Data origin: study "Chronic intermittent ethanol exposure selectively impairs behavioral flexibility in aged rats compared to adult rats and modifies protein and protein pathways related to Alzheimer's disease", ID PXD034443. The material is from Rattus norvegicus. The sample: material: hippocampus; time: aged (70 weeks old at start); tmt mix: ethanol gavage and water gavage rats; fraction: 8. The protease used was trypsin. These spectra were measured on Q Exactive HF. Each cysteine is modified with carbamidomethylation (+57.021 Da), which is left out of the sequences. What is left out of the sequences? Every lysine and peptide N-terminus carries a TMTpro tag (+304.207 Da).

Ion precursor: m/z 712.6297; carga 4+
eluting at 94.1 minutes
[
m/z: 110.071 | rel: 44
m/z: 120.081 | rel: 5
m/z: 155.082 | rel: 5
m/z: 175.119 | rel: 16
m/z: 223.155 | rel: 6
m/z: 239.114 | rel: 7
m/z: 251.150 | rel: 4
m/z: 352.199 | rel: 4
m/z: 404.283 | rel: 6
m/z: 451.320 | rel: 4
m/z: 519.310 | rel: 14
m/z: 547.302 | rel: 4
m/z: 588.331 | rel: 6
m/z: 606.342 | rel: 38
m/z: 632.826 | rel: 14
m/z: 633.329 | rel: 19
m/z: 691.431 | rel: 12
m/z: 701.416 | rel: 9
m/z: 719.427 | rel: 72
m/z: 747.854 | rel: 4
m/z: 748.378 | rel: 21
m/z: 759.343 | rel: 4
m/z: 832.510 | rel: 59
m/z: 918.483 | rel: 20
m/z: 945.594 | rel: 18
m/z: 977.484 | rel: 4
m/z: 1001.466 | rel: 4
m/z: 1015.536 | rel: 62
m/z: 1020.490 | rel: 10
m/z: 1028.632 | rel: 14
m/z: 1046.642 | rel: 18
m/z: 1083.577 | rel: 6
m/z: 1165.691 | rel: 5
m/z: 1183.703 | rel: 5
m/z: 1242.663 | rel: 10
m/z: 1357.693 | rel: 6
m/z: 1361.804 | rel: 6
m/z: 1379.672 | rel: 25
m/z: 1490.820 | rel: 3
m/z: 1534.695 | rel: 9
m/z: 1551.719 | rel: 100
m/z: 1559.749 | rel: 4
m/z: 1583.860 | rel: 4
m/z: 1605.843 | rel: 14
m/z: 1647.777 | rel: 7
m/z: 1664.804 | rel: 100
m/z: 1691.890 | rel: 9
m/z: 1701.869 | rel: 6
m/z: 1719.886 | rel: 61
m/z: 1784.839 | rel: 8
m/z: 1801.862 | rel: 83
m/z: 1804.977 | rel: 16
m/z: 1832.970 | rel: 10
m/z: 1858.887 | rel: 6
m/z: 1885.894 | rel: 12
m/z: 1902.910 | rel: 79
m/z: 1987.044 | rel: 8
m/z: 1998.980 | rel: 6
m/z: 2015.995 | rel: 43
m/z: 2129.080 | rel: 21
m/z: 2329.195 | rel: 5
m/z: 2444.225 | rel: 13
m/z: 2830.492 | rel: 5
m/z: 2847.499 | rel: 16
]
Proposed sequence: VDSILLTHIGDDNLPGINSMLQR and a sodium ion in place of a proton (+21.982 Da), position not fixed by the fragments (probable)
Protein match: Microtubule-associated protein 1B (Map1b, P15205) | Position in protein: 304-326 | Species: Rattus norvegicus | Observed mass: 2846.490 Da
Peak identities:
[
m/z: 110.071 | rel: 44 | ann: imm(H)
m/z: 120.081 | rel: 5 | ann: unassigned
m/z: 155.082 | rel: 5 | ann: int PG
m/z: 175.119 | rel: 16 | ann: y1
m/z: 223.155 | rel: 6 | ann: int HI-CO
m/z: 239.114 | rel: 7 | ann: int TH
m/z: 251.150 | rel: 4 | ann: int HI
m/z: 352.199 | rel: 4 | ann: int LTH
m/z: 404.283 | rel: 6 | ann: b1
m/z: 451.320 | rel: 4 | ann: unassigned
m/z: 519.310 | rel: 14 | ann: b2
m/z: 547.302 | rel: 4 | ann: y4
m/z: 588.331 | rel: 6 | ann: b3-H2O
m/z: 606.342 | rel: 38 | ann: b3
m/z: 632.826 | rel: 14 | ann: unassigned
m/z: 633.329 | rel: 19 | ann: unassigned
m/z: 691.431 | rel: 12 | ann: a4
m/z: 701.416 | rel: 9 | ann: b4-H2O
m/z: 719.427 | rel: 72 | ann: b4
m/z: 747.854 | rel: 4 | ann: y13^2
m/z: 748.378 | rel: 21 | ann: y6
m/z: 759.343 | rel: 4 | ann: unassigned
m/z: 832.510 | rel: 59 | ann: b5
m/z: 918.483 | rel: 20 | ann: y8
m/z: 945.594 | rel: 18 | ann: b6
m/z: 977.484 | rel: 4 | ann: unassigned
m/z: 1001.466 | rel: 4 | ann: unassigned
m/z: 1015.536 | rel: 62 | ann: y9
m/z: 1020.490 | rel: 10 | ann: unassigned
m/z: 1028.632 | rel: 14 | ann: b7-H2O
m/z: 1046.642 | rel: 18 | ann: b7
m/z: 1083.577 | rel: 6 | ann: unassigned
m/z: 1165.691 | rel: 5 | ann: b8-H2O
m/z: 1183.703 | rel: 5 | ann: b8
m/z: 1242.663 | rel: 10 | ann: y11
m/z: 1357.693 | rel: 6 | ann: y12
m/z: 1361.804 | rel: 6 | ann: unassigned
m/z: 1379.672 | rel: 25 | ann: unassigned
m/z: 1490.820 | rel: 3 | ann: b11
m/z: 1534.695 | rel: 9 | ann: y14-NH3
m/z: 1551.719 | rel: 100 | ann: y14
m/z: 1559.749 | rel: 4 | ann: unassigned
m/z: 1583.860 | rel: 4 | ann: unassigned
m/z: 1605.843 | rel: 14 | ann: b12
m/z: 1647.777 | rel: 7 | ann: y15-NH3
m/z: 1664.804 | rel: 100 | ann: y15
m/z: 1691.890 | rel: 9 | ann: a13
m/z: 1701.869 | rel: 6 | ann: b13-H2O
m/z: 1719.886 | rel: 61 | ann: b13
m/z: 1784.839 | rel: 8 | ann: y16-NH3
m/z: 1801.862 | rel: 83 | ann: y16
m/z: 1804.977 | rel: 16 | ann: a14
m/z: 1832.970 | rel: 10 | ann: b14
m/z: 1858.887 | rel: 6 | ann: unassigned
m/z: 1885.894 | rel: 12 | ann: y17-NH3
m/z: 1902.910 | rel: 79 | ann: y17
m/z: 1987.044 | rel: 8 | ann: b16
m/z: 1998.980 | rel: 6 | ann: y18-NH3
m/z: 2015.995 | rel: 43 | ann: y18
m/z: 2129.080 | rel: 21 | ann: y19
m/z: 2329.195 | rel: 5 | ann: y21
m/z: 2444.225 | rel: 13 | ann: y22
m/z: 2830.492 | rel: 5 | ann: unassigned
m/z: 2847.499 | rel: 16 | ann: p
]